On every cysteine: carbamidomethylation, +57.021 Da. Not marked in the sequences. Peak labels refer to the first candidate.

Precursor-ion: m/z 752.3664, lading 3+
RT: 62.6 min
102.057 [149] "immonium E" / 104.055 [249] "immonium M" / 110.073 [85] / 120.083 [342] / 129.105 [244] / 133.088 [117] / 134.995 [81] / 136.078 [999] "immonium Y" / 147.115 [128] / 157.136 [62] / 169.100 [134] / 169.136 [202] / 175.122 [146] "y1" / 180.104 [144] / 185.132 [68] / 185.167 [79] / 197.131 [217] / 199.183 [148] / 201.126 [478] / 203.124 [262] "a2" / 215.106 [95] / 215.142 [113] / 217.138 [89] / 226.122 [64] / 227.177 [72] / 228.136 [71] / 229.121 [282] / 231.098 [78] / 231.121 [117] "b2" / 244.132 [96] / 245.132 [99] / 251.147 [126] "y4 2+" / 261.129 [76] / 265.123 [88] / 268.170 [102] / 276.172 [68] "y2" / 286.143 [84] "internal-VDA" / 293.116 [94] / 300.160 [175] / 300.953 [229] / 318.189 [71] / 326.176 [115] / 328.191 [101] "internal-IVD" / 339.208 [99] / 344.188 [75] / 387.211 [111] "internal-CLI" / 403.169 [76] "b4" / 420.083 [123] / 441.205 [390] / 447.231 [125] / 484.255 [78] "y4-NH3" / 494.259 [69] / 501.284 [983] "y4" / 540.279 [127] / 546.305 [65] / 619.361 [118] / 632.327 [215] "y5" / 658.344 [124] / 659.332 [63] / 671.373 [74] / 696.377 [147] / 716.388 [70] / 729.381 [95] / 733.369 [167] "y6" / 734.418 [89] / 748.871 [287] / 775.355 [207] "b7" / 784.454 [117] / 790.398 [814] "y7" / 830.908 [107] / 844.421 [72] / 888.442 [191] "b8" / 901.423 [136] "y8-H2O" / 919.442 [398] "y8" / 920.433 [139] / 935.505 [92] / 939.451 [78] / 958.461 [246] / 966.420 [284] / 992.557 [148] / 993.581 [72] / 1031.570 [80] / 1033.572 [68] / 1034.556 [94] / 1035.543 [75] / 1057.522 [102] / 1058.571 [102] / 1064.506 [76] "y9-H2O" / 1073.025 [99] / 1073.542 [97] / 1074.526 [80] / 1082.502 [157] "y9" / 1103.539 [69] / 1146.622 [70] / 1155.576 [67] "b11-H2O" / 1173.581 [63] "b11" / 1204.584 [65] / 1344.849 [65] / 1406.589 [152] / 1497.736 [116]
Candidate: MVDGVCLIVDAYEGTMPQTR (prob. 0.99)
Modifications: only the fixed ones
Molecular formula: C95H155N25O32S3
Bonds covered: 12 of 19
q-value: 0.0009
Source protein: Large ribosomal subunit assembly factor BipA (typA, A0A1D2L7H3)
Protein positions: 93-112
Neutral mass: 2254.077 Da

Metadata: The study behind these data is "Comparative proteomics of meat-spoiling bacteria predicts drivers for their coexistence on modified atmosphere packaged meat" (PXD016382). The sample: material: bacterial cells; medium: meat simulation medium; time: exponential growth phase. Digestion: trypsin. MS/MS on Q Exactive HF-X, fragmentation by HCD.